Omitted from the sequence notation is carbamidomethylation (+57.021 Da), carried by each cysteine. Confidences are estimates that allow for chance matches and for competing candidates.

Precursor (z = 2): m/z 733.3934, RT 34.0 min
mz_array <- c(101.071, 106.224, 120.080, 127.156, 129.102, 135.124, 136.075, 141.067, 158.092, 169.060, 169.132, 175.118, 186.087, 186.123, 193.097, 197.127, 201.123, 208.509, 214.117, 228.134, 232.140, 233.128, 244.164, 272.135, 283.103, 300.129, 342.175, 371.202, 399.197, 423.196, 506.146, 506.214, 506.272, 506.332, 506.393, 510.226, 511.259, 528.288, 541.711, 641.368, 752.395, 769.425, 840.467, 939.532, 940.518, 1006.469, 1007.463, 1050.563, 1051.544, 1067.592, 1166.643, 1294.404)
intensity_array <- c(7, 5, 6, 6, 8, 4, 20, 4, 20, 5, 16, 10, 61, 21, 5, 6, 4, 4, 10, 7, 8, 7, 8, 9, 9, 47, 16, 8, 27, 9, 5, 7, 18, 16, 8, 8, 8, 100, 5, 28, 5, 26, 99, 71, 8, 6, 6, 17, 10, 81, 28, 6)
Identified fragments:
175.118 y1 +R
232.140 y2 +G
528.288 y5 +PAQ
641.368 y6 +L
769.425 y7 +Q
840.467 y8 +A
939.532 y9 +V
1067.592 y10 +Q
186.087 b2 +NA
300.129 b3 +N
399.197 b4 +V
511.259 y5-NH3
752.395 y7-NH3
1050.563 y10-NH3
169.060 b2-NH3
283.103 b3-NH3
510.226 b5-NH3
158.092 a2
272.135 a3
371.202 a4
186.123 NV-CO internal
214.117 NV internal
228.134 VQ internal
342.175 NVQ internal
101.071 imm Q
Top candidate: NANVQVAQLPAQGR - 99%
Mods: none | Molecular formula: C61H104N22O20 | Monoisotopic mass: 1464.7797 Da | Backbone bonds with an ion: 10 of 13 | Protein: Neutrophil elastase (ELANE, P08246)

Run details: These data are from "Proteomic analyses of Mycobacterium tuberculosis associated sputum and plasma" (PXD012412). Species in the dataset: Mycobacterium tuberculosis and Homo sapiens. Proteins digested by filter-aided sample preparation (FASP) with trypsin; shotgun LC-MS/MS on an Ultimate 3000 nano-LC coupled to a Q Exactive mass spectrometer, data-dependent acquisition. Conditions of this sample: extract: FASP tryptic digest. The proteins had been digested by trypsin. For these measurements the instrument was Q Exactive and fragmentation was done by HCD.